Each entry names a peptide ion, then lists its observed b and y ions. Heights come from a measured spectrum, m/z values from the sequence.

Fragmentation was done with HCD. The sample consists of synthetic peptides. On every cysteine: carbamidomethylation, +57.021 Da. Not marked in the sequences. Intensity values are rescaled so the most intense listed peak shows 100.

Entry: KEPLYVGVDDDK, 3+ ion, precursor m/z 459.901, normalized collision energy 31
147.113 55 y_1
189.087 100 y_3++
258.145 9 b_2
262.140 20 y_2
296.135 7 y_5++
316.176 1 b_5++
355.198 5 b_3
377.167 6 y_3
394.221 5 b_7++
443.755 3 b_8++
468.282 36 b_4
492.194 19 y_4
591.262 4 y_5
631.345 33 b_5
648.284 60 y_6
747.352 6 y_7
787.435 2 b_7
910.415 3 y_8

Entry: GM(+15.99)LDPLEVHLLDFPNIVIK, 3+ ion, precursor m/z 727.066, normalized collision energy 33
147.113 18 y_1
205.064 100 b_2
260.197 26 y_2
318.148 14 b_3
359.265 16 y_3
433.175 8 b_4
472.349 3 y_4
586.392 2 y_5
654.887 12 y_11++
683.445 23 y_6
704.422 4 y_12++
768.943 5 y_13++
825.485 3 y_14++
830.513 27 y_7
854.424 2 b_15++
874.011 32 y_15++
931.525 8 y_16++
945.540 22 y_8
988.067 6 y_17++
1058.625 35 y_9
1171.708 28 y_10
1308.767 28 y_11
1407.836 7 y_12
1536.878 3 y_13

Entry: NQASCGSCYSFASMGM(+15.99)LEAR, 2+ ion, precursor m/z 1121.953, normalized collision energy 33
175.119 28 y_1
243.109 100 b_2
246.156 29 y_2
314.146 47 b_3
375.199 11 y_3
401.178 12 b_4
488.283 14 y_4
692.340 26 y_6
823.380 12 y_7
910.412 32 y_8
981.449 27 y_9
1128.518 24 y_10
1215.550 36 y_11
1378.613 15 y_12

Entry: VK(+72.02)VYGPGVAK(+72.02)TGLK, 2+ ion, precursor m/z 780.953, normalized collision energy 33
147.113 3 y_1
260.197 1 y_2
300.192 100 b_2
317.218 4 y_3
399.260 34 b_3
418.266 9 y_4
471.785 4 y_9++
500.295 3 y_10++
562.324 1 b_4
581.827 1 y_11++
618.382 11 y_5
619.345 1 b_5
689.419 16 y_6
773.419 1 b_7
788.488 4 y_7
845.509 5 y_8
872.488 1 b_8
942.562 39 y_9
999.583 55 y_10
1162.647 65 y_11
1244.688 2 b_11
1261.715 44 y_12
1461.831 1 y_13